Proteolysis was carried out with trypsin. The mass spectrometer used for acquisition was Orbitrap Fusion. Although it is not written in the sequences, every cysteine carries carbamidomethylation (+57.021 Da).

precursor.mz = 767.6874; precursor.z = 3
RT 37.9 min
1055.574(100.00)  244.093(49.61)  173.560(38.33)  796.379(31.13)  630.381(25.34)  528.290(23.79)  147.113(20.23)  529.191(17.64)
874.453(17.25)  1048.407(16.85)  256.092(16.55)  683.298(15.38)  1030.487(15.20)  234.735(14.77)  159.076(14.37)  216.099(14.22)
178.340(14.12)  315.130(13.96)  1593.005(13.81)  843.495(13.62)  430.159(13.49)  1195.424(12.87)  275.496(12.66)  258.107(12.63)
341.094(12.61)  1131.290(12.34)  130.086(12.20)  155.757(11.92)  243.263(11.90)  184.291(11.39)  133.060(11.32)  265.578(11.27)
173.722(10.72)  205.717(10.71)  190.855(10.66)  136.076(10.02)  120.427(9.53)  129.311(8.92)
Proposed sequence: DQADAADSADSAQPDNVEQLIK (prob. 90%)
Modifications: none
Calculated mass: 2300.0404 Da
Error: -0.0 ppm
Share of listed intensity explained: 47%
Bond coverage: 7 of 21
Residues the ladder does not order: D1-Q2, A5-Q13, P14-D15, N16-V17, E18-I21
Annotation:
y9 1055.574
b2 244.093
y5 630.381
y9(2+) 528.290
y1 147.113
internal-PDNVEQ 683.298
internal-SA 159.076
a2 216.099
b3 315.130
y7 843.495
b4 430.159
internal-EQ 258.107
y1-17 130.086